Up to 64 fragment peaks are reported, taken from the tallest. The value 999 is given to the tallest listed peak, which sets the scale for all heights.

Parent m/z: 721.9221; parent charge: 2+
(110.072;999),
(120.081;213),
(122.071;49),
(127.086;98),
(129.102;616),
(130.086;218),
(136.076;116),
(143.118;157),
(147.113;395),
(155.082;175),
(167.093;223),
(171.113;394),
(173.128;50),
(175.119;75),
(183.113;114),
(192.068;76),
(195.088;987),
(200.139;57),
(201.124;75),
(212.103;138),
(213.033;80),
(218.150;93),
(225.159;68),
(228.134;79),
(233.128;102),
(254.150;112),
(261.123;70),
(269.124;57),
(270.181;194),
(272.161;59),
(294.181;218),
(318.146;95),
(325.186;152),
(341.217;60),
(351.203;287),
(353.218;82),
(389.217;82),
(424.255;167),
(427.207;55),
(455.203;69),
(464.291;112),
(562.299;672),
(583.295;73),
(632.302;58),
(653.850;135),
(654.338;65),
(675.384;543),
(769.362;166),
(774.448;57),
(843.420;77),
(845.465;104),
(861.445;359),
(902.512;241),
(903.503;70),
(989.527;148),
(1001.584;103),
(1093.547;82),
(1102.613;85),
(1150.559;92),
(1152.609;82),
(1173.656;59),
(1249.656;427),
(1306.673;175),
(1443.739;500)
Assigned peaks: y(1) = 147.113 | y(2) = 294.181 | y(5) = 562.299 | y(6) = 675.384 | y(7) = 774.448 | y(9) = 902.512 | y(10) = 1001.584 | y(11) = 1102.613 | y(12) = 1173.656 | b(2) = 171.113 | b(3) = 270.181 | b(4) = 341.217 | y(1)-18 = 129.102 | y(1)-17 = 130.086 | b(5)-18 = 424.255 | a(2) = 143.118 | VGA internal = 228.134 | VAT-18 internal = 254.150 | PGN internal = 269.124 | VAT internal = 272.161 | immonium F = 120.081
ID: VAVATVGAVLPGNFK (secure)
Share of listed intensity explained: 40% | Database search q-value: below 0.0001 | Protein: Phenylalanine--tRNA ligase beta subunit (pheT, P17922) | Position in protein: 91-105 | Stretches of unproven order: V1-A2, G7-A8, P11-N13

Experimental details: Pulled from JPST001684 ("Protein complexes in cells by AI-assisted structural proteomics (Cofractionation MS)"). Sampled organism(s): Bacillus subtilis subsp. subtilis str. 168. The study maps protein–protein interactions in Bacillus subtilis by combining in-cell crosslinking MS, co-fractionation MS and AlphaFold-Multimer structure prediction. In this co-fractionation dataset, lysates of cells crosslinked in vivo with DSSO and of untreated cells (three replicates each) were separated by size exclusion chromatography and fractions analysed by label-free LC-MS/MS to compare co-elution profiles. Peptides were generated by digestion with trypsin. Spectrometer: Q Exactive.